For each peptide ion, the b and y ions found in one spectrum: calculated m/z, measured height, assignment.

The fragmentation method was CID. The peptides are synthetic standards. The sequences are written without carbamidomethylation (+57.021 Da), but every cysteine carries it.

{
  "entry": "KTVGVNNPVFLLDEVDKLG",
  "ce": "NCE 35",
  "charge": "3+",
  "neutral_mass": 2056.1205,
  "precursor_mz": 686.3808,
  "peak_list": [[455.2613, 6.00, "b9++"], [585.3375, 4.00, "b11++"], [624.3477, 74.02, "y11++"], [641.8795, 4.00, "b12++"], [763.9143, 2.00, "b14++"], [775.3832, 2.00, "y7"], [813.4485, 8.00, "b15++"], [870.9620, 24.00, "b16++"], [935.0095, 100.00, "b17++"], [991.5515, 2.00, "b18++"]]
}

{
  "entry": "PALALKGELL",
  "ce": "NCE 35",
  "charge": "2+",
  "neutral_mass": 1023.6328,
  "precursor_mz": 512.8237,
  "peak_list": [[169.0972, 39.99, "b2"], [245.1860, 15.00, "y2"], [282.1812, 40.99, "b3"], [326.2130, 2.00, "b7++"], [353.2183, 43.99, "b4"], [390.7343, 5.00, "b8++"], [428.7787, 8.00, "y8++"], [431.2500, 6.00, "y4"], [447.2764, 66.02, "b9++"], [466.3024, 50.98, "b5"], [559.3450, 28.00, "y5"], [594.3973, 16.00, "b6"], [651.4188, 2.00, "b7"], [672.4291, 52.00, "y6"], [743.4662, 66.02, "y7"], [780.4614, 29.00, "b8"], [856.5502, 100.00, "y8"], [893.5455, 50.00, "b9"], [927.5873, 18.01, "y9"]]
}

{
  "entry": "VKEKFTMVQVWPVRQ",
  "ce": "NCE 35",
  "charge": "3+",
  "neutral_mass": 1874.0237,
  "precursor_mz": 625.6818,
  "peak_list": [[228.1707, 5.00, "b2"], [250.1530, 3.00, "y4++"], [303.1775, 3.00, "y2"], [343.1927, 10.00, "y5++"], [357.2133, 2.00, "b3"], [392.7269, 2.00, "y6++"], [402.2459, 4.00, "y3"], [456.7561, 4.00, "y7++"], [482.2702, 8.00, "b8++"], [485.3082, 2.00, "b4"], [499.2987, 100.00, "y4"], [506.2903, 3.00, "y8++"], [546.2995, 33.01, "b9++"], [571.8106, 2.00, "y9++"], [595.8337, 77.98, "b10++"], [632.3766, 2.00, "b5"], [685.3780, 79.98, "y5"], [688.8734, 75.00, "b11++"], [733.4243, 3.00, "b6"], [737.3998, 3.00, "b12++"], [759.9161, 3.00, "y12++"], [784.4464, 31.01, "y6"], [786.9340, 5.00, "b13++"], [824.4374, 21.00, "y13++"], [864.4648, 13.00, "b7"], [912.5050, 8.00, "y7"], [963.5332, 15.00, "b8"], [1091.5918, 6.00, "b9"], [1190.6602, 8.00, "b10"], [1376.7395, 1.00, "b11"]]
}

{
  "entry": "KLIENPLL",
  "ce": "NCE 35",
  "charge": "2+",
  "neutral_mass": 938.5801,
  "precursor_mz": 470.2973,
  "peak_list": [[242.1863, 2.06, "b2"], [245.1860, 1.03, "y2"], [342.2387, 17.53, "y3"], [348.2080, 56.69, "b6++"], [355.2704, 6.19, "b3"], [404.7500, 100.00, "b7++"], [456.2816, 14.43, "y4"], [484.3130, 9.28, "b4"], [585.3243, 5.15, "y5"], [598.3559, 30.93, "b5"], [695.4086, 11.34, "b6"], [698.4083, 3.09, "y6"], [808.4927, 59.81, "b7"]]
}

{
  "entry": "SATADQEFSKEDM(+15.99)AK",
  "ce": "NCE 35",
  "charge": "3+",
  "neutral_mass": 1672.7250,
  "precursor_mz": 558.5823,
  "peak_list": [[260.1241, 2.60, "b3"], [365.1853, 1.30, "y3"], [412.6945, 1.30, "y7++"], [486.2288, 3.90, "y8++"], [533.2460, 2.60, "b10++"], [550.7501, 1.30, "y9++"], [609.2549, 2.60, "y5"], [614.7794, 6.49, "y10++"], [672.2928, 41.55, "y11++"], [707.8114, 45.46, "y12++"], [758.3352, 100.00, "y13++"]]
}

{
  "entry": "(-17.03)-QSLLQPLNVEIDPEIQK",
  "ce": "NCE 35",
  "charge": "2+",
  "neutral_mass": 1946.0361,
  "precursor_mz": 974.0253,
  "peak_list": [[275.1714, 1.00, "y2"], [312.1554, 2.00, "b3"], [388.2554, 6.00, "y3"], [425.2395, 20.00, "b4"], [486.2558, 2.00, "y8++"], [517.2980, 1.00, "y4"], [535.7900, 5.00, "y9++"], [553.2980, 27.00, "b5"], [592.8115, 1.00, "y10++"], [614.3508, 49.00, "y5"], [649.3535, 2.00, "y11++"], [650.3508, 2.00, "b6"], [697.8799, 9.00, "y12++"], [729.3777, 58.98, "y6"], [761.9092, 31.01, "y13++"], [763.4349, 8.00, "b7"], [818.4512, 8.00, "y14++"], [842.4618, 16.00, "y7"], [874.9933, 8.00, "y15++"], [877.4778, 7.00, "b8"], [918.5093, 2.00, "y16++"], [976.5462, 7.00, "b9"], [1070.5729, 17.00, "y9"], [1105.5887, 11.00, "b10"], [1184.6157, 15.00, "y10"], [1218.6729, 31.01, "b11"], [1333.6998, 9.00, "b12"], [1394.7526, 100.00, "y12"], [1522.8112, 2.00, "y13"], [1559.7952, 2.00, "b14"], [1672.8793, 9.00, "b15"], [1800.9379, 2.00, "b16"]]
}

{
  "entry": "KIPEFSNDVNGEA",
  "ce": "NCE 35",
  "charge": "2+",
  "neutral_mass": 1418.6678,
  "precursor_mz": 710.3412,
  "peak_list": [[242.1863, 10.00, "b2"], [276.1190, 2.00, "y3"], [390.1619, 4.00, "y4"], [468.2816, 8.00, "b4"], [489.2303, 1.00, "y5"], [515.7639, 1.00, "b9++"], [572.7853, 4.00, "b10++"], [601.2960, 6.00, "b11++"], [604.2573, 2.00, "y6"], [615.3501, 14.00, "b5"], [665.8173, 100.00, "b12++"], [702.3821, 6.00, "b6"], [805.3323, 11.00, "y8"], [816.4250, 3.00, "b7"], [931.4520, 6.00, "b8"], [952.4007, 11.00, "y9"], [1030.5204, 28.00, "b9"], [1081.4432, 1.00, "y10"], [1144.5634, 14.00, "b10"], [1178.4960, 52.98, "y11"], [1201.5848, 7.00, "b11"]]
}

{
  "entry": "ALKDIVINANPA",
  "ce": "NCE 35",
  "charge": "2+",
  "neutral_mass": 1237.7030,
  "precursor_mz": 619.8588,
  "peak_list": [[187.1077, 22.00, "y2"], [301.1506, 12.00, "y3"], [313.2234, 2.00, "b3"], [372.1878, 4.00, "y4"], [428.2504, 2.00, "b4"], [434.2686, 1.00, "b8++"], [469.7871, 5.00, "b9++"], [486.2307, 45.00, "y5"], [526.8086, 9.00, "b10++"], [527.7982, 5.00, "y10++"], [541.3344, 28.00, "b5"], [575.3350, 29.00, "b11++"], [584.3402, 14.00, "y11++"], [599.3148, 42.99, "y6"], [640.4028, 37.01, "b6"], [698.3832, 28.00, "y7"], [753.4869, 100.00, "b7"], [811.4672, 36.01, "y8"], [867.5298, 16.00, "b8"], [926.4942, 7.00, "y9"], [938.5670, 18.01, "b9"], [1052.6099, 77.98, "b10"], [1054.5891, 7.00, "y10"]]
}

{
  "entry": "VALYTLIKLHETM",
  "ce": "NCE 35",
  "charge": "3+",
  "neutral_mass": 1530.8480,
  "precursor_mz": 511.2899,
  "peak_list": [[171.1128, 4.00, "b2"], [436.2390, 1.00, "y7++"], [492.7810, 5.00, "y8++"], [543.3048, 3.00, "y9++"], [624.8365, 14.00, "y10++"], [681.3785, 100.00, "y11++"], [716.8970, 18.99, "y12++"]]
}

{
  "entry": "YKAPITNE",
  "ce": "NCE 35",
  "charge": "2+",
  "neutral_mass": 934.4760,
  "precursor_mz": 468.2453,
  "peak_list": [[148.0604, 5.00, "y1"], [262.1034, 14.00, "y2"], [292.1656, 66.99, "b2"], [337.6972, 1.00, "b6++"], [363.2027, 37.01, "b3"], [386.7136, 3.00, "y7++"], [394.7187, 6.00, "b7++"], [460.2554, 25.00, "b4"], [476.2351, 2.00, "y4"], [573.3395, 50.98, "b5"], [644.3250, 100.00, "y6"], [674.3872, 21.00, "b6"], [772.4199, 5.00, "y7"], [788.4301, 15.00, "b7"]]
}

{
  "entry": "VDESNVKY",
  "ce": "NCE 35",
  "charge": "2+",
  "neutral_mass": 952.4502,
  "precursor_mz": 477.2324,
  "peak_list": [[182.0812, 41.99, "y1"], [215.1026, 50.00, "b2"], [310.1761, 37.01, "y2"], [344.1452, 11.00, "b3"], [370.1847, 2.00, "y6++"], [386.6954, 6.00, "b7++"], [409.2445, 10.00, "y3"], [427.6982, 2.00, "y7++"], [431.1772, 5.00, "b4"], [523.2875, 12.00, "y4"], [545.2202, 8.00, "b5"], [610.3195, 37.99, "y5"], [644.2886, 45.00, "b6"], [739.3621, 100.00, "y6"], [772.3835, 38.99, "b7"], [854.3890, 35.01, "y7"]]
}